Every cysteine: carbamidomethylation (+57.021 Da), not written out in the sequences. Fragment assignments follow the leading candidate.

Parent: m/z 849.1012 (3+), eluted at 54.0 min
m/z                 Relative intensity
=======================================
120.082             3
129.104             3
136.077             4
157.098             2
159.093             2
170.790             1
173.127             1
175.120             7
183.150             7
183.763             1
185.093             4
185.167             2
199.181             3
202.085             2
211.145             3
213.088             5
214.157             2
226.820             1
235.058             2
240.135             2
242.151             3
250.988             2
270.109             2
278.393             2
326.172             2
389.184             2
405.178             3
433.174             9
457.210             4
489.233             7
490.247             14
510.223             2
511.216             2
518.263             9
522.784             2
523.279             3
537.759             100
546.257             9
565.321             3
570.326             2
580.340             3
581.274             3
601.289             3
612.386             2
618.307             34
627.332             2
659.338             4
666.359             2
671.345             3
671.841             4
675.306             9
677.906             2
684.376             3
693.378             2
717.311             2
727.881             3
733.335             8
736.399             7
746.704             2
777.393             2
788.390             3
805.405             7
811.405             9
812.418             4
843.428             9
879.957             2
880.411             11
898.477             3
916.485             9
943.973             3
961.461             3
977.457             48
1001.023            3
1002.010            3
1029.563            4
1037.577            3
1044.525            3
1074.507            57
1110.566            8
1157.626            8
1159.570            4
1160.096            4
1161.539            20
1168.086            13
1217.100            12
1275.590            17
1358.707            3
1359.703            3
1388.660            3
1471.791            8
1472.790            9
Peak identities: 175.120 [y1] | 490.247 [y4] | 618.307 [y5] | 733.335 [y6] | 880.411 [y7] | 977.457 [y8] | 489.233 [y8^2] | 1074.507 [y9] | 537.759 [y9^2] | 1161.539 [y10] | 581.274 [y10^2] | 1275.590 [y11] | 1388.660 [y12] | 943.973 [y16^2] | 1110.566 [y19^2] | 1168.086 [y20^2] | 811.405 [y21^3] | 211.145 [b2] | 326.172 [b3] | 546.257 [b5] | 659.338 [b6] | 788.390 [b7] | 916.485 [b8] | 1029.563 [b9] | 1157.626 [b10] | 1471.791 [b13] | 736.399 [b13^2] | 601.289 [y5-NH3] | 1159.570 [y20-NH3^2] | 898.477 [b8-H2O] | 684.376 [b12-NH3^2] | 727.881 [b13-NH3^2] | 183.150 [a2] | 518.263 [a5] | 843.428 [precursor-NH3^3] | 157.098 [internal-SP-CO] | 185.093 [internal-SP] | 202.085 [internal-NS] | 213.088 [internal-PD] | 214.157 [internal-LQ-CO] | 242.151 [internal-LQ] | 270.109 [internal-PDG] | 433.174 [internal-PDGY] | 457.210 [internal-PPFD] | 675.306 [internal-PDGYLE] | 120.082 [F immonium] | 136.077 [Y immonium] | 1472.790 [b13 isotope]
Likeliest peptide: IPDGYLEKLQINSPPFDQPMSR
ID confidence: secure, 99%
Modified residues: none
Cleavages seen: 18 of 21
Source protein: Cyclin-dependent kinase 17 (CDK17, Q00537)
Location: 153-174
Organism: Homo sapiens
Stretches of unproven order: G4-Y5, P19-S21

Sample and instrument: The sample under study is from Homo sapiens. The protease here was trypsin. Peptide fragmentation: HCD.